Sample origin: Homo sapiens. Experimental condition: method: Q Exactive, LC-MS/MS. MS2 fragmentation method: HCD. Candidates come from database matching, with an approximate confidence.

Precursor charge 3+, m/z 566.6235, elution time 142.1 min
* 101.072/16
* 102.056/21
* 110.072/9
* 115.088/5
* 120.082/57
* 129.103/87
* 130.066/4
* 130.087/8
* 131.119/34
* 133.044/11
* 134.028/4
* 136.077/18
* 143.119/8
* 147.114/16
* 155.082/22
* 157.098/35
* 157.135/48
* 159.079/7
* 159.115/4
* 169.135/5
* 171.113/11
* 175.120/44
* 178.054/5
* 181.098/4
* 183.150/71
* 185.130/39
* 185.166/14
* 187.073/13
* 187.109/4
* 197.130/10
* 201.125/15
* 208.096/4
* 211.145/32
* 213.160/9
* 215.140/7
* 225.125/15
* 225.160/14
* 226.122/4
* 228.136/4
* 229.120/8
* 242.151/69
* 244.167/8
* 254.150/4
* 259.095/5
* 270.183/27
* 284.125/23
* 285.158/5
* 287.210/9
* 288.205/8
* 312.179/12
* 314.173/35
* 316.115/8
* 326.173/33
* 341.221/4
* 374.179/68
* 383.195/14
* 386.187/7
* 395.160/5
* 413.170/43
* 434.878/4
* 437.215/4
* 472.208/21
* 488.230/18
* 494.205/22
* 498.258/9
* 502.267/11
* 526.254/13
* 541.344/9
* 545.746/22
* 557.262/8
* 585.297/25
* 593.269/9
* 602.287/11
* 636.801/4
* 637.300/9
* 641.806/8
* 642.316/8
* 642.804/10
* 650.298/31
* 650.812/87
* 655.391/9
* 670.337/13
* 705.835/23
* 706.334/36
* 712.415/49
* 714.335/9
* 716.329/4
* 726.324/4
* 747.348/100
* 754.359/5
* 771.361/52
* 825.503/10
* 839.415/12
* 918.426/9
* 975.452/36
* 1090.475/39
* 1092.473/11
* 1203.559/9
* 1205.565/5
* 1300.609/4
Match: GVLQPLDGFGELC[Carbamidomethyl]HR (99%)
Modified residues: carbamidomethylation on C13
Molecular formula: C74H116N22O22S
Error: +7.7 ppm
Intensity explained: 41%
Source protein: Alanine--glyoxylate aminotransferase (AGXT, P21549)
Species: Homo sapiens
Measured neutral mass: 1696.849 Da
Order not fixed by the main ion series: G1-V2
Labelled peaks: imm(Q) (101.072), imm(E) (102.056), imm(H) (110.072), imm(F) (120.082), a2 (129.103), imm(C(cam)) (133.044), b2 (157.098), y1 (175.120), b3 (270.183), y2 (312.179), internal PLD (326.173), internal VLQ (341.221), internal PLDG (383.195), y6^2+ (386.187), y3 (472.208), y8^2+ (488.230), y9^2+ (545.746), y4 (585.297), y10^2+ (602.287), y11-H2O^2+ (641.806), y11^2+ (650.812), y12-H2O^2+ (705.835), y12-NH3^2+ (706.334), y5 (714.335), y6 (771.361), y7 (918.426), y8 (975.452), y9 (1090.475), y10 (1203.559), y11 (1300.609)